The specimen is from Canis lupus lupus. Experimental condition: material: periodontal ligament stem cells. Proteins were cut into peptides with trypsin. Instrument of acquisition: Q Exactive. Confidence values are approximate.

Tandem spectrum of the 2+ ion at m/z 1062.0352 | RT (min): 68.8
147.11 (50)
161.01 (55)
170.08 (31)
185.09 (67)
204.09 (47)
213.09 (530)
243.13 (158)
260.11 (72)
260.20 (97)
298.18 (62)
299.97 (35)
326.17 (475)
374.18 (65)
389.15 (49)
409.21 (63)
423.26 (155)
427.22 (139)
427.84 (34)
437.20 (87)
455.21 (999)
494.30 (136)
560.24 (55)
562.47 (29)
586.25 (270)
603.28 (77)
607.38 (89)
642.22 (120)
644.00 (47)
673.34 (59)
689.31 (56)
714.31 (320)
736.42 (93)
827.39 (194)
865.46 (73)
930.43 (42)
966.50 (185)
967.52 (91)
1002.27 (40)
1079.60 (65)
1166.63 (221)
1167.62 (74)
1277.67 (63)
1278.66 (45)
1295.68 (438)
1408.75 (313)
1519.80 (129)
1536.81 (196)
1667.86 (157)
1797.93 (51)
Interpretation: ADLEMQIENLTEELAYLK
Estimated probability: 0.90
Could also be: none found
Modified residues: none | Formula: C93H151N21O33S | Precursor error: +2.6 ppm | Residues the ladder does not order: A1-M5, Q6-E8
Peaks accounted for:
966.50: y8
423.26: y3
494.30: y4
260.20: y2
736.42: y6
607.38: y5
865.46: y7
1079.60: y9
560.24: b5
147.11: y1
930.43: b8